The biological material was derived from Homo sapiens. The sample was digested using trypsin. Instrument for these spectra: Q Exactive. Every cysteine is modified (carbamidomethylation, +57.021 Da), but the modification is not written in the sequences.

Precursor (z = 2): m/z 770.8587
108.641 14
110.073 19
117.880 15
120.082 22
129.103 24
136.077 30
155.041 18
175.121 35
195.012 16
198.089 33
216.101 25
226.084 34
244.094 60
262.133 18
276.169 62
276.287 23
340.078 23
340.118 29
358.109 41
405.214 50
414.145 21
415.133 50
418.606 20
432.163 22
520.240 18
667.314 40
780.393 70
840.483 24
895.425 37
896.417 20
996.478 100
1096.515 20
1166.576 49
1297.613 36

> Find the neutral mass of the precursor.
Neutral mass = 2 × (m/z − 1.00728) = 1539.703 Da.

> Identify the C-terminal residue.
The residue is arginine (R).

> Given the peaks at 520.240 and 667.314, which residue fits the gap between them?
Observed 147.074, residue mass 147.068, matched to phenylalanine (F).

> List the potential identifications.
1) QDMGITDIFDETR	99%

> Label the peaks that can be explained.
120.082 = imm F; 175.121 = y1; 216.101 = a2; 226.084 = b2-H2O; 244.094 = b2; 276.169 = y2; 358.109 = b3-NH3; 405.214 = y3; 414.145 = b4-H2O; 415.133 = b4-NH3; 432.163 = b4; 520.240 = y4; 667.314 = y5; 780.393 = y6; 895.425 = y7; 996.478 = y8; 1166.576 = y10; 1297.613 = y11